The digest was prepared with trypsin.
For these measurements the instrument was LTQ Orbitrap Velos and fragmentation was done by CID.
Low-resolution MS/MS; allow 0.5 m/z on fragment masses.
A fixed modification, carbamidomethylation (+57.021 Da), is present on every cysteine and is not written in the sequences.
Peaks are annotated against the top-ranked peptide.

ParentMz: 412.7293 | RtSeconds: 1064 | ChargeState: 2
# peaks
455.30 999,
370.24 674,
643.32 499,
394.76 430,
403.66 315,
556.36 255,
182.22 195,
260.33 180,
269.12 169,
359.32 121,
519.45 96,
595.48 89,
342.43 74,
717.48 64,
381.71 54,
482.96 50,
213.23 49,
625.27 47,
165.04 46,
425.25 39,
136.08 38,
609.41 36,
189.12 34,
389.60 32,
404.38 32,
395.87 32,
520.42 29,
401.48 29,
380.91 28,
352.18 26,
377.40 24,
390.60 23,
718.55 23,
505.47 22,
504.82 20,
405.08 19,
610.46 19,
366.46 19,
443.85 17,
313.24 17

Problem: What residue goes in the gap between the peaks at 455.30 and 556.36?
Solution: The difference is 101.06, which corresponds to threonine (T), residue mass 101.05.

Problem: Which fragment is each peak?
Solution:
- imm Y, 136.08
- y1 or b2-H2O, 182.22
- y2, 269.12
- y3-H2O, 352.18
- y3, 370.24
- precursor-H2O^2+, 403.66
- b5, 455.30
- b6, 556.36
- b7, 643.32

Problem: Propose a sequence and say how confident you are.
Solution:
1) KAAAITSY 99%

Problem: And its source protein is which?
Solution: Protein disulfide-isomerase (BN1723_009356, A0A0G4KPF4), residues 186 to 193; it is shared, with other genes numbering 4.